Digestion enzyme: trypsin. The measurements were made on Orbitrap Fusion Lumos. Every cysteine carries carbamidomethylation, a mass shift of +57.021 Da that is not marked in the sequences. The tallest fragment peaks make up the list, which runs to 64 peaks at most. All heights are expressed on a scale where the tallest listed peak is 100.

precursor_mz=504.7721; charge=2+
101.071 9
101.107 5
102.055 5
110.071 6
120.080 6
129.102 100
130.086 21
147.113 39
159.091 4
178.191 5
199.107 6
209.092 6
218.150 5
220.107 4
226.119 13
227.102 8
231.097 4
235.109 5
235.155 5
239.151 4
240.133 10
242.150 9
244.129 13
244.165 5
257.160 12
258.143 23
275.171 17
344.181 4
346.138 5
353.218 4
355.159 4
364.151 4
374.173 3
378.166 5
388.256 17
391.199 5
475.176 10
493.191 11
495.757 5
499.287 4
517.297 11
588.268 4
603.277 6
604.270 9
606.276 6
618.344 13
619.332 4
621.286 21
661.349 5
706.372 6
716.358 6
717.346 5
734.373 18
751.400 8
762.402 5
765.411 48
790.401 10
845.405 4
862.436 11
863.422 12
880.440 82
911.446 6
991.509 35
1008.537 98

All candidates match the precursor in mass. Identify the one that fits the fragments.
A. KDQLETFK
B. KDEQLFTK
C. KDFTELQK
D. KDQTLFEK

Choice C (KDFTELQK). b and y ions matched: 5 for A, 5 for B, 12 for C and 5 for D.

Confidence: almost certain, 99%
Ions assigned:
y1+ 147.113
y2+ 275.171
y3+ 388.256
y4+ 517.297
y5+ 618.344
y6+ 765.411
y7+ 880.440
b2+ 244.129
b3+ 391.199
b5+ 621.286
b6+ 734.373
b7+ 862.436
y1-H2O+ 129.102
y1-NH3+ 130.086
y2-H2O+ 257.160
y2-NH3+ 258.143
y4-H2O+ 499.287
y7-NH3+ 863.422
b2-H2O+ 226.119
b2-NH3+ 227.102
b3-NH3+ 374.173
b5-H2O+ 603.277
b6-H2O+ 716.358
b6-NH3+ 717.346
b7-NH3+ 845.405
a1+ 101.107
a6+ 706.372
prec+ 1008.537
internal TE 231.097
internal LQ 242.150
internal TEL 344.181
internal DFT-H2O 346.138
internal DFT 364.151
internal FTE 378.166
internal DFTE 493.191
Imm-Q 101.071
Imm-E 102.055
Imm-F 120.080